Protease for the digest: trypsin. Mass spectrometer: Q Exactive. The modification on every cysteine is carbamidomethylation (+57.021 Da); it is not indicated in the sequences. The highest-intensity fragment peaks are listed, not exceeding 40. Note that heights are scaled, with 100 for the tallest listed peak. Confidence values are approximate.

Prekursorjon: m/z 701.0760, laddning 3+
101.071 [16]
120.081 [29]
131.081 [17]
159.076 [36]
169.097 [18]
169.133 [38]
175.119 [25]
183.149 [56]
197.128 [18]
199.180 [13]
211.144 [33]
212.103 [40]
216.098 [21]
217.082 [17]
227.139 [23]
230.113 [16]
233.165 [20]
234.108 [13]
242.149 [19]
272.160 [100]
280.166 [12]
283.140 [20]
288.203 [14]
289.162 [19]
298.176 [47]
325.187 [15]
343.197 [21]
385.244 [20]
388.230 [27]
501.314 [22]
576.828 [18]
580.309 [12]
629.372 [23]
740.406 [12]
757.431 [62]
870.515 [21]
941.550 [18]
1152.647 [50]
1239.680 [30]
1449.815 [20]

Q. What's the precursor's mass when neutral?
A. Multiplying (m/z − 1.00728) by 3 gives a neutral mass of 2100.206 Da.

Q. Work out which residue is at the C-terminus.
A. Arginine, written R.

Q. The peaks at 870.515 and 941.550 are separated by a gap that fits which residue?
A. That is a gap of 71.035, so it matches alanine (A) (residue mass 71.037).

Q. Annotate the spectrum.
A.
  175.119 y1
  289.162 y2
  388.230 y3
  501.314 y4
  629.372 y5
  757.431 y6
  870.515 y7
  941.550 y8
  1152.647 y10
  576.828 y10^2
  1239.680 y11
  1449.815 y13
  159.076 b2
  272.160 b3
  385.244 b4
  740.406 y6-17
  131.081 a2
  169.097 AP internal
  169.133 PV-28 internal
  183.149 PI-28 internal
  197.128 PV internal
  211.144 PI internal
  212.103 PN internal
  242.149 IQ internal
  280.166 PIS-18 internal
  283.140 PNA internal
  298.176 PIS internal
  580.309 PISPNA internal
  101.071 imm. Q

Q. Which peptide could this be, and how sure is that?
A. SALIAPVPISPNAIQQIVNR
Conf.: very strong, 99%
Other candidates: none in contention

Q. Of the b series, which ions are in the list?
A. b2, b3 and b4.

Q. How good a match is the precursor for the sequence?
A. Referenced to the computed m/z of 701.0758, the error is +0.3 ppm.

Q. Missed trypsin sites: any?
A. No, none.